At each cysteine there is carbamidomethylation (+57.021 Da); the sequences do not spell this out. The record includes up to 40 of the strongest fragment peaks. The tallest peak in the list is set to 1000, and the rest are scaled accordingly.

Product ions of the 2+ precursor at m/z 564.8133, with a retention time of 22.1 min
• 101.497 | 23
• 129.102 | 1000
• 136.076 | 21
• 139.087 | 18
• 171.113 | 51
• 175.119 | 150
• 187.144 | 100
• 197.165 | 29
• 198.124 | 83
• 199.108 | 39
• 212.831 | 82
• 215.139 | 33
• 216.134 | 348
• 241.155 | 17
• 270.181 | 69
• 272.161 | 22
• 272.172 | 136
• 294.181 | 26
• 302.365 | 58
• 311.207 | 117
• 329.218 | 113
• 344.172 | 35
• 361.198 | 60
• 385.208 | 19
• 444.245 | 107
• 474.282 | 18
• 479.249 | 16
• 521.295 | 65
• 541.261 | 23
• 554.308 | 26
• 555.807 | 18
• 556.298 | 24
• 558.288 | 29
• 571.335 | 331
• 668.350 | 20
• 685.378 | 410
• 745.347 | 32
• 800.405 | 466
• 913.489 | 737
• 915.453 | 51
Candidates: {"SKLDNPIWR": "99%"}
Modified residues: none
Elemental formula: C51H81N15O14
Precursor mass error: +2.9 ppm
Intensity explained: 64%
Backbone bonds with an ion: 8 of 8
Observed mass: 1127.612 Da
Stretches of unproven order: none
Fragment annotation: y_7 = 913.489, y_6 = 800.405, y_5 = 685.378, b_2 = 216.134, y_4 = 571.335, y_1 = 175.119, b_3-H2O = 311.207, b_3 = 329.218, b_4 = 444.245, b_2-H2O = 198.124, y_8++ = 521.295, y_2 = 361.198, b_2-NH3 = 199.108, y_2-NH3 = 344.172, b_5 = 558.288, y_4-NH3 = 554.308, precursor-NH3++ = 556.298, b_5-NH3 = 541.261, y_5-NH3 = 668.350, precursor-H2O++ = 555.807, y_3 = 474.282

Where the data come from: Sample source (organism): Legionella pneumophila. Peptides were produced with trypsin as the protease. Acquired on Q Exactive with HCD.